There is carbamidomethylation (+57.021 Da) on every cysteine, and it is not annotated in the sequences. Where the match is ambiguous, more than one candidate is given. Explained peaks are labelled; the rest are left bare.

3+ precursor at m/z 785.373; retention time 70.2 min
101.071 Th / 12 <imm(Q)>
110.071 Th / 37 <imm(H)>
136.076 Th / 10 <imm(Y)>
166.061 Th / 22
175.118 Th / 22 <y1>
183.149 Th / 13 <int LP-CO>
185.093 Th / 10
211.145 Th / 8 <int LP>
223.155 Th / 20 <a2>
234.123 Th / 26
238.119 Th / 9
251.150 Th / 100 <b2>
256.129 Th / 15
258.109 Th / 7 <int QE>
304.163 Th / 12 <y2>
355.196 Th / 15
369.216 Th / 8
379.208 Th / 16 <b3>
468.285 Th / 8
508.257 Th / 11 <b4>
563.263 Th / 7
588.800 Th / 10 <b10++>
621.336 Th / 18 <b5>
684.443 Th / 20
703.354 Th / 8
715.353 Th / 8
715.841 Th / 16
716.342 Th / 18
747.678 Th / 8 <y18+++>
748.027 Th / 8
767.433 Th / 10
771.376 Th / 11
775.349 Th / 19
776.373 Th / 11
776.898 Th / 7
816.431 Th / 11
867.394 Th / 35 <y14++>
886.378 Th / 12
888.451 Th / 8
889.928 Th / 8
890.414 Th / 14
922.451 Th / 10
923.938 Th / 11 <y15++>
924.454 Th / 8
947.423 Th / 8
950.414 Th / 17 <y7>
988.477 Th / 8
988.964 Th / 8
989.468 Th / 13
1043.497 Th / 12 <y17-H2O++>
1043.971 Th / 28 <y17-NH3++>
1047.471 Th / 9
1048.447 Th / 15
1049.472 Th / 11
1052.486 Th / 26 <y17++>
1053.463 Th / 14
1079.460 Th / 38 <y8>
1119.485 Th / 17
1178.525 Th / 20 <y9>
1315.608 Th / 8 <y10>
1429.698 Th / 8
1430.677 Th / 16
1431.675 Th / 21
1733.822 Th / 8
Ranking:
1. LHQELPYASHVETETWEER	99%
Modified residues: none
Formula: C104H152N28O35
Theoretical neutral mass: 2353.0975 Da
Backbone bonds with an ion: 11 of 18
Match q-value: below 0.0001
Residues the ladder does not order: P6-S9, T13-E17

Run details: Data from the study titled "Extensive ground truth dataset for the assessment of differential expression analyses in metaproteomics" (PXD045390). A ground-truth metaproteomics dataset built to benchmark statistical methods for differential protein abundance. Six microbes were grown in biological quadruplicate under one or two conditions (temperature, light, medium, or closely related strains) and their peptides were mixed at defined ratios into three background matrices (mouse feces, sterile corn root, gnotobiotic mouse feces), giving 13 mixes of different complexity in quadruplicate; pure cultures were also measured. Proteins were subjected to digestion with trypsin. The mass spectrometer used was Orbitrap Exploris 480, with HCD as the fragmentation method.